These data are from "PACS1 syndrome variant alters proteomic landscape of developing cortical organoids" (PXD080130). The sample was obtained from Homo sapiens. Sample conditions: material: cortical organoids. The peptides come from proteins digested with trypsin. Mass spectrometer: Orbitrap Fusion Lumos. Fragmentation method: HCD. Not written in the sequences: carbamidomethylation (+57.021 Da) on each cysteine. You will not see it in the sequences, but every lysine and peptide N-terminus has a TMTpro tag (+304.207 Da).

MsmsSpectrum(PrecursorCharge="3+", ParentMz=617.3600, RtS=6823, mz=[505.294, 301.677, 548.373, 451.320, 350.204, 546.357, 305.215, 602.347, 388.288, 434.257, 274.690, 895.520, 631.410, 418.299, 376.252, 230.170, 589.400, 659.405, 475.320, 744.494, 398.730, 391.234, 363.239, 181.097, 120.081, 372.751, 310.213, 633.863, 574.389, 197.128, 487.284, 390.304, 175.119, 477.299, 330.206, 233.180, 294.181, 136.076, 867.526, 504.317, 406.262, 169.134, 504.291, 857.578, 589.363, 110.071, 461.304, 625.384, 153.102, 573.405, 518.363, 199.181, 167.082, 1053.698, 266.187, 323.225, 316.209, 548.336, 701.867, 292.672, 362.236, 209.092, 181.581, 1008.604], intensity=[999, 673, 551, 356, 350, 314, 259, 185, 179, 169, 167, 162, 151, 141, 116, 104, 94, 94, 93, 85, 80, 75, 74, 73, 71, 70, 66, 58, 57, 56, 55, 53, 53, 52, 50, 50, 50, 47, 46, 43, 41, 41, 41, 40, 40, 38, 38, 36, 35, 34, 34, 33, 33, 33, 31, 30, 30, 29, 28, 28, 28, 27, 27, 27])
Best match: EAPPPVLLT(+79.97)PK
How sure: 0.99
Intensity explained: 53% | Bond coverage: 7 of 10 | From protein: Protein PRRC2A (PRRC2A, P48634) | Residues: 1339-1349 | Protein's organism: Homo sapiens | Measured neutral mass: 1849.058 Da
Assigned peaks: y1+ +K = 451.320 | y2+ +P = 548.373 | y2++ = 274.690 | b1+ +E = 434.257 | b2+ +A = 505.294 | b3+ +P = 602.347 | b6+ +PPV = 895.520 | b7+ +L = 1008.604 | y3-H3PO4+ = 631.410 | y3-H3PO4++ = 316.209 | y4-H3PO4+ = 744.494 | y4-H3PO4++ = 372.751 | y5-H3PO4+ = 857.578 | y7-H3PO4+ = 1053.698 | b2-H2O+ = 487.284 | a1+ = 406.262 | a2+ = 477.299 | a6+ = 867.526 | int(PV-CO) = 169.134 | int(PV) = 197.128 | int(PPV) = 294.181 | int(PVL) = 310.213 | int(PPPV) = 391.234 | int(PPPVL) = 504.317 | whole tag = 305.215